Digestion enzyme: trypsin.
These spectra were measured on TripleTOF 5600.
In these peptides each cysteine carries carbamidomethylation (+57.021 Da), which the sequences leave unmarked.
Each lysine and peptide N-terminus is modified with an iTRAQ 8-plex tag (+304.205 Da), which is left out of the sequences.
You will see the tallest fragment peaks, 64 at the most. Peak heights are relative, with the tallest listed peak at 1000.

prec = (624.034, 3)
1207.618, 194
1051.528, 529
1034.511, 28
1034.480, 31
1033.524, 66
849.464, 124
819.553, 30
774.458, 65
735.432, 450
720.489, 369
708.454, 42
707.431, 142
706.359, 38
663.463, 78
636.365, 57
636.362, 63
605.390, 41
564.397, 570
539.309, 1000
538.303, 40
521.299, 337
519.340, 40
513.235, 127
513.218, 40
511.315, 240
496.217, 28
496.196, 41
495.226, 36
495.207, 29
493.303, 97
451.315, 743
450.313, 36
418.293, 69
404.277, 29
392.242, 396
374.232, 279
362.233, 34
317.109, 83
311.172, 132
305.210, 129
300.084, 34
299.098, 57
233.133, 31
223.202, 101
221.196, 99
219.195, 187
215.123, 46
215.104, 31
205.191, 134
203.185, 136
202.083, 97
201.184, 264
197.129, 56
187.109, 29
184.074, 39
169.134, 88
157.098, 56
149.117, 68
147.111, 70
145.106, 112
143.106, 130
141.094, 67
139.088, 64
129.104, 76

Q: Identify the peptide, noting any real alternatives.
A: SFPVNSDVGVLK 0.90

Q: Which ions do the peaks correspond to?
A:
y1	451.315
y2	564.397
y3	663.463
y4	720.489
y5	819.553
y7^2+	511.315
b1	392.242
b2	539.309
b3	636.365
b4	735.432
b5	849.464
b7	1051.528
b9	1207.618
b2-H2O	521.299
b7-H2O	1033.524
b7-NH3	1034.511
a4	707.431
VG internal	157.098
PV-CO internal	169.134
PV internal	197.129
NS internal	202.083
NSD-H2O internal	299.098
PVN internal	311.172
NSD internal	317.109
cleaved tag	305.210

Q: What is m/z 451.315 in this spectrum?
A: mz=451.315; ion=y1; description=the last residue (K), charge 1+